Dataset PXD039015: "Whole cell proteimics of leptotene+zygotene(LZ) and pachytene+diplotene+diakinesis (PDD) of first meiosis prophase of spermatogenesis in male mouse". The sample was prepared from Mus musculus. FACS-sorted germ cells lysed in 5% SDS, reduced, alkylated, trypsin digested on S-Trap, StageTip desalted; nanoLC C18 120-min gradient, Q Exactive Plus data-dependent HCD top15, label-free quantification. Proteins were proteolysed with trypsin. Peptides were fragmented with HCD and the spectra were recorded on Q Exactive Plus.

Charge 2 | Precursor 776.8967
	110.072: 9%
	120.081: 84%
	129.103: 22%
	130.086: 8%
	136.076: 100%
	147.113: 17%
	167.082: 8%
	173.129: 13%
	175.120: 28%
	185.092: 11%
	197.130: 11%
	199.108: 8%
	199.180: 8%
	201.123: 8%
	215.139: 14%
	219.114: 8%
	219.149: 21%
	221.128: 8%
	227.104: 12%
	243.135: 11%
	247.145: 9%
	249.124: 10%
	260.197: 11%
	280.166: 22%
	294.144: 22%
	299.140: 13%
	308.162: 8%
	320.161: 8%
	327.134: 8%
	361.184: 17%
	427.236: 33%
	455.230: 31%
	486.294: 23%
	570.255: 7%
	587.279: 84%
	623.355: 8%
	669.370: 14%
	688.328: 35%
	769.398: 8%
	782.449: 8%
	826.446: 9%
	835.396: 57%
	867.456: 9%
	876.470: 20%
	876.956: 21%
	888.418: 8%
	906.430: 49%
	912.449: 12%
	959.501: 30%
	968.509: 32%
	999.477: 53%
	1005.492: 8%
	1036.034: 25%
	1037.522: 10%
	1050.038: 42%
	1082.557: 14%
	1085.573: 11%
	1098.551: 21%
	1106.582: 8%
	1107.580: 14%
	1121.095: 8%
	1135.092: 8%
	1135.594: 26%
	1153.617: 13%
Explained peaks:
y(1) +K: 147.113
y(2) +L: 260.197
y(4) +PE: 486.294
y(5) +H: 623.355
y(8) +SSD: 912.449
y(9) +S: 999.477
y(10) +V: 1098.551
b(3) +[-17.0265]-QPV: 308.162
b(4) +F: 455.230
y(1)-H2O: 129.103
y(1)-NH3: 130.086
a(3): 280.166
a(4): 427.236
imm(H): 110.072
imm(F): 120.081
Top candidate: [-17.0265]-QPVFVSSSDHPELK (0.90)
Mods: cyclisation to pyroglutamate on the N-terminus | Calculated monoisotopic mass: 1551.7569 Da | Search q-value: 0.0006 | Source protein: Chromosome-associated kinesin KIF4 (Kif4, P33174) | Protein positions: 1180-1193 | Protein's organism: Mus musculus